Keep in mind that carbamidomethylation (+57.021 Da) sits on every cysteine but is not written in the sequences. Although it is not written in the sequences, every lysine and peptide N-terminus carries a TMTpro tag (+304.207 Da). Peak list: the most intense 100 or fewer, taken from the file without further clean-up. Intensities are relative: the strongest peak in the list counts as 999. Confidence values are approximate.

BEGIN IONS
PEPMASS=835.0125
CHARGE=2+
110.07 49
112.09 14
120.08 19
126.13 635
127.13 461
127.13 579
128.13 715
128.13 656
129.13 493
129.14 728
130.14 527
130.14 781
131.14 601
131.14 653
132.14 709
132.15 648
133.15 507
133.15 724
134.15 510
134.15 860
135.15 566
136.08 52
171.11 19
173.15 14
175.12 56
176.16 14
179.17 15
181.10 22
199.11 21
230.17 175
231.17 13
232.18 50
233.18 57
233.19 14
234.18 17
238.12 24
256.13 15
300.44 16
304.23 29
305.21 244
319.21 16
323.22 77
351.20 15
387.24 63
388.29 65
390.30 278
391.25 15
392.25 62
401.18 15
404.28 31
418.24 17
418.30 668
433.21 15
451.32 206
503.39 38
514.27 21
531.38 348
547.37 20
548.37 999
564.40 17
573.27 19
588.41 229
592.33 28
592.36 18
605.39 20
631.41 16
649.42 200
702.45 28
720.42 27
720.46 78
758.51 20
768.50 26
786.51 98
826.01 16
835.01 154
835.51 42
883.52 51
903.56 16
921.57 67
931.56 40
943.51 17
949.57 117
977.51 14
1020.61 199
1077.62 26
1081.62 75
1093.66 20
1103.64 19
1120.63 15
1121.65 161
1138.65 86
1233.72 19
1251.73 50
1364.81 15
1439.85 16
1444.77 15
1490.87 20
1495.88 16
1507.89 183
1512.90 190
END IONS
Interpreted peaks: 451.32 -> y(1) +K; 548.37 -> y(2) +P; 649.42 -> y(3) +T; 720.46 -> y(4) +A; 883.52 -> y(5) +Y; 1081.62 -> y(7) +PT; 1138.65 -> y(8) +G; 1251.73 -> y(9) +L; 418.30 -> b(1) +L; 531.38 -> b(2) +L; 588.41 -> b(3) +G; 786.51 -> b(5) +PT; 949.57 -> b(6) +Y; 1020.61 -> b(7) +A; 1121.65 -> b(8) +T; 631.41 -> y(3)-18; 702.45 -> y(4)-18; 1120.63 -> y(8)-18; 1233.72 -> y(9)-18; 768.50 -> b(5)-18; 931.56 -> b(6)-18; 1103.64 -> b(8)-18; 390.30 -> a(1); 503.39 -> a(2); 758.51 -> a(5); 921.57 -> a(6); 1093.66 -> a(8); 826.01 -> p-18^2; 835.01 -> p^2; 171.11 -> internal LG; 181.10 -> internal PT-18; 199.11 -> internal PT; 238.12 -> internal GPT-18; 256.13 -> internal GPT; 433.21 -> internal PTYA; 136.08 -> Imm-Y; 305.21 -> whole tag; 126.13 -> reporter; 127.13 -> reporter; 127.13 -> reporter; 128.13 -> reporter; 128.13 -> reporter; 129.13 -> reporter; 129.14 -> reporter; 130.14 -> reporter; 130.14 -> reporter; 131.14 -> reporter; 131.14 -> reporter; 132.14 -> reporter; 132.15 -> reporter; 133.15 -> reporter; 133.15 -> reporter; 134.15 -> reporter; 134.15 -> reporter; 135.15 -> reporter
Putative IDs:
- LLGPTYATPK, 0.99
Modifications: only the fixed ones; Elemental formula: C66[13C]14H131N13[15N]4O20; Calculated mass: 1668.0107 Da; Precursor error: -0.2 ppm; Share of listed intensity explained: 91%; Bond coverage: 8 of 9; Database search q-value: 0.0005; From protein: Trifunctional enzyme subunit beta, mitochondrial (HADHB, P55084); Residues: 352-361; Measured neutral mass: 1668.010 Da

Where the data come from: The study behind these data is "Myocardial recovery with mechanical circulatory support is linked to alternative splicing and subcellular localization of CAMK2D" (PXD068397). The sample was obtained from Homo sapiens. Protease used: trypsin. Acquired on Q Exactive HF-X. Peaks come from MaxQuant's processed lists, in which most multiply charged fragments are given as 1+.